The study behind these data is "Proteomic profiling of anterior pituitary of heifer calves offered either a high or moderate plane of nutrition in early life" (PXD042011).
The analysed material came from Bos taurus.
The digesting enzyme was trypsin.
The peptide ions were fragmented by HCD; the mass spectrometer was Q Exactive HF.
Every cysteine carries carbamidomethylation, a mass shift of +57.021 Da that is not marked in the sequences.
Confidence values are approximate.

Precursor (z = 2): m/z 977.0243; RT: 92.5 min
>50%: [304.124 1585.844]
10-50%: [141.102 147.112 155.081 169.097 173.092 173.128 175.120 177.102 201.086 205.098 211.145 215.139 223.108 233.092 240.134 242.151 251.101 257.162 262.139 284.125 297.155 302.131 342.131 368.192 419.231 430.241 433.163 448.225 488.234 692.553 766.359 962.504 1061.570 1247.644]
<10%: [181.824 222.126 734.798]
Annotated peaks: 175.120 (y1); 448.225 (y3); 962.504 (y8); 1061.570 (y9); 1247.644 (y10); 1585.844 (y13); 169.097 (b2); 240.134 (b3); 368.192 (b4); 222.126 (b3-H2O); 141.102 (a2); 297.155 (internal-PAQ)
ID: APAQPLQWVSSQVLLCR (very strong)
Chemical formula: C87H141N25O24S
Bond coverage: 8 of 16
Source protein: Transmembrane protein 201 (TMEM201, Q32PF0)
Taxon: Bos taurus
Neutral mass: 1952.034 Da